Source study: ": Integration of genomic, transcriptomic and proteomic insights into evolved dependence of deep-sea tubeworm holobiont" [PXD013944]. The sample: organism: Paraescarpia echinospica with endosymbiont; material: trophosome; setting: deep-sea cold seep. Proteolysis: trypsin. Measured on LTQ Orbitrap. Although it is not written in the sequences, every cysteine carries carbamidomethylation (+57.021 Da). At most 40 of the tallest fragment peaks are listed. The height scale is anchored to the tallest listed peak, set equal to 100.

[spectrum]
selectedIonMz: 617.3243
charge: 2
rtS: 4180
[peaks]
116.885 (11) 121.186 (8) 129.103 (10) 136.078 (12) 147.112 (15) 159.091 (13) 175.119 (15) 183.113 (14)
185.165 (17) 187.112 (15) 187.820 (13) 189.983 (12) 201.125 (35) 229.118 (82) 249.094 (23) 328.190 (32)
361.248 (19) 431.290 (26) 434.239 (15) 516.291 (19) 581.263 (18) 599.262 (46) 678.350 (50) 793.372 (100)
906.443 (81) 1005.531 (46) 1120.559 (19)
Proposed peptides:
#1 LDVLDGMETIK (confidence 99%)
PTMs: none; Formula: C53H92N12O19S; Monoisotopic mass: 1232.6322 Da; Cleavages seen: 7 of 10; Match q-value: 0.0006; Measured neutral mass: 1232.634 Da; Residues whose order the peaks leave open: G6-E8, T9-I10
Fragment matches:
* 793.372 = y(7)
* 229.118 = b(2)
* 906.443 = y(8)
* 678.350 = y(6)
* 1005.531 = y(9)
* 201.125 = a(2)
* 328.190 = b(3)
* 1120.559 = y(10)
* 361.248 = y(3)
* 147.112 = y(1)
* 129.103 = y(1)-H2O